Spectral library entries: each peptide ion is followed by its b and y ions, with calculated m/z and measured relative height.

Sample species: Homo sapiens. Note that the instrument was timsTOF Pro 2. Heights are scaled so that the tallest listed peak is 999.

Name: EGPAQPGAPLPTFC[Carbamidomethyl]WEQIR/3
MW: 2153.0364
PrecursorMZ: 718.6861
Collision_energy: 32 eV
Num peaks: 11
355.161 503 b(4)
416.262 692 y(3)
483.220 999 b(5)
637.294 366 b(7)
708.331 496 b(8)
731.383 607 y(5)
891.414 464 y(6)
918.468 555 b(10)
1038.483 438 y(7)
1139.530 477 y(8)
1236.583 379 y(9)

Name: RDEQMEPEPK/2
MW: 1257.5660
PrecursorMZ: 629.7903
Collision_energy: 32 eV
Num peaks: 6
244.166 999 y(2)
373.208 876 y(3)
401.178 581 b(3)
470.261 360 y(4)
789.320 794 b(6)
1015.415 426 b(8)

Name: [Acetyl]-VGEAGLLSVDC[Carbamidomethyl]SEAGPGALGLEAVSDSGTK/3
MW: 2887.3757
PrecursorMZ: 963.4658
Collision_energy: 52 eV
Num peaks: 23
305.182 298 y(3)
392.214 476 y(4)
507.241 503 y(5)
569.293 370 b(6)
594.273 500 y(6)
682.377 108 b(7)
693.341 474 y(7)
701.365 633 y(15)^2
729.875 198 y(16)^2
764.378 574 y(8)
765.394 170 y(17)^2
893.421 230 y(9)
983.504 74 b(10)
1006.505 200 y(10)
1063.527 999 y(11)
1176.611 360 y(12)
1230.567 106 b(12)
1247.648 84 y(13)
1304.669 130 y(14)
1359.610 50 b(13)
1401.722 266 y(15)
1458.743 126 y(16)
1529.781 164 y(17)

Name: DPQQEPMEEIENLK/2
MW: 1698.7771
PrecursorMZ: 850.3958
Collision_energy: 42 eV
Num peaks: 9
213.087 761 b(2)
598.247 960 b(5)
616.366 392 y(5)
695.299 999 b(6)
874.452 384 y(7)
1005.492 692 y(8)
1102.545 822 y(9)
1231.588 807 y(10)
1359.646 507 y(11)